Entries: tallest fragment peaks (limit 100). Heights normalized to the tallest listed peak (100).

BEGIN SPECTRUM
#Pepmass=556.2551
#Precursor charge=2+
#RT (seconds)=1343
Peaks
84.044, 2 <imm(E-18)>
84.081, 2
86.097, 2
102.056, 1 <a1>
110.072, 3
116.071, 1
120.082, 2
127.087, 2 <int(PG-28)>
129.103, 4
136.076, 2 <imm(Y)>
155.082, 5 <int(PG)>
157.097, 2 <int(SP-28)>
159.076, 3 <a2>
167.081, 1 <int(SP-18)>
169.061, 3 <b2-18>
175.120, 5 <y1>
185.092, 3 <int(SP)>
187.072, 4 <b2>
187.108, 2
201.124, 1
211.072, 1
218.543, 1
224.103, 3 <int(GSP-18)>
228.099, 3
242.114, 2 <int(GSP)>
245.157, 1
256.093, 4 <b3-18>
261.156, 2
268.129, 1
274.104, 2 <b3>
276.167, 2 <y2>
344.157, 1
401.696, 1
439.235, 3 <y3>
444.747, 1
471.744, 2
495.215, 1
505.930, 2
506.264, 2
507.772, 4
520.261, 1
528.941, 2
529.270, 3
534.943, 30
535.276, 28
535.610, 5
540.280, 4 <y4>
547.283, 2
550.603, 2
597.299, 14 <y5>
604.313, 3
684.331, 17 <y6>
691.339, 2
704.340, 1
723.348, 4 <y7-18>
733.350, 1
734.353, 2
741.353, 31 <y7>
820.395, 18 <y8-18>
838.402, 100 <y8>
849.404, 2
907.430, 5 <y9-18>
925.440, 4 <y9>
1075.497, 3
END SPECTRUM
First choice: EGSPGSGTYTR
Estimated probability: 0.99
Modifications: none | Chemical formula: C45H70N14O19 | Theoretical neutral mass: 1110.4942 Da | Error: +1.3 ppm | Intensity explained: 66% | Backbone bonds with an ion: 9 of 10 | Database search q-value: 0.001 | Protein: Exosome complex component CSL4 (EXOSC1, Q9Y3B2) | Residues: 19-29 | Species: Homo sapiens | Neutral mass: 1110.496 Da | Order not shown by the fragments: E1-G2

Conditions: The specimen is from Homo sapiens. Experimental condition: extract: MHC class I immunoprecipitated peptides. Digestion enzyme: none used. MS instrument: orbitrap.